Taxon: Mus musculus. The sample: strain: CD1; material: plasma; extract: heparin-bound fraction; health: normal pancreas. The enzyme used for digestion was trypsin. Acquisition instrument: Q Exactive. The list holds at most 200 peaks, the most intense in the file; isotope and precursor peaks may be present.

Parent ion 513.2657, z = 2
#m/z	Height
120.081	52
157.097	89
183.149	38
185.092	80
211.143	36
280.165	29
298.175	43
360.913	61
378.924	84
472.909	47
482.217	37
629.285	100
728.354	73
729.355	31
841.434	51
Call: SPLVFGFCR (firm, 99%)
Precursor error: +0.4 ppm | Share of listed intensity explained: 77% | Backbone bonds with an ion: 4 of 8 | Protein: Histidine-rich glycoprotein (Hrg, Q9ESB3) | Protein's organism: Mus musculus | Neutral mass: 1024.517 Da | Order not fixed by the main ion series: S1-P2, G6-R9
Peak labels: 120.08 is Imm-F, 157.10 is a2, 183.15 is PL-CO internal, 185.09 is b2, 211.14 is PL internal, 280.17 is b3-H2O, 298.18 is b3, 482.22 is y4, 629.29 is y5, 728.35 is y6, 729.36 is y6 M+1, 841.43 is y7